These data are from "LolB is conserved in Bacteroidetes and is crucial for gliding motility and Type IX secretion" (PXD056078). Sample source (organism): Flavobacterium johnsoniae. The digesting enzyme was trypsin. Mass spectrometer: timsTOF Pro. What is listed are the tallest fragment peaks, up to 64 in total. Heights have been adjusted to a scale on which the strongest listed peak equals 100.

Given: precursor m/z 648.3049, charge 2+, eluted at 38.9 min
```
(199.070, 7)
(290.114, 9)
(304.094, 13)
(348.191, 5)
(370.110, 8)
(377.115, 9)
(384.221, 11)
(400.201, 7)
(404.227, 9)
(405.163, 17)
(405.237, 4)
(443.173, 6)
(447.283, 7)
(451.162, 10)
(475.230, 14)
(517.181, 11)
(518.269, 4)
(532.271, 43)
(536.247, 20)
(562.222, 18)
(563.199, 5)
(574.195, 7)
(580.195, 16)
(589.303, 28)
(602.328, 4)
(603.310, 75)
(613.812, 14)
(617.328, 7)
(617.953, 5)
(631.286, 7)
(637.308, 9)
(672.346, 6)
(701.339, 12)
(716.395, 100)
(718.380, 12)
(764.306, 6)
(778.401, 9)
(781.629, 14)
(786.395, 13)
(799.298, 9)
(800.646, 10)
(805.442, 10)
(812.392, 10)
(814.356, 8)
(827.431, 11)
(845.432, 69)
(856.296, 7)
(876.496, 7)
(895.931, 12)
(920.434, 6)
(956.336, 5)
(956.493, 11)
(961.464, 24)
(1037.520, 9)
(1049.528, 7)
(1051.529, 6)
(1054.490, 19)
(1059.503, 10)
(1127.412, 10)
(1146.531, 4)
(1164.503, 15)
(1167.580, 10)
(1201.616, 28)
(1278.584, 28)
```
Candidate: MDGFELAEEVR (confident, 99%)
Modified residues: none
Molecular formula: C55H86N14O20S
Precursor error: +6.9 ppm
Share of listed intensity explained: 36%
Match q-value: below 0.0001
Measured neutral mass: 1294.595 Da
Residues the ladder does not order: M1-D2, E8-R11
Explained peaks: y(6) = 716.40 | y(5) = 603.31 | y(7) = 845.43 | y(4) = 532.27 | b(3) = 304.09 | y(7)-H2O = 827.43 | b(4) = 451.16 | y(9) = 1049.53 | y(10)-H2O = 1146.53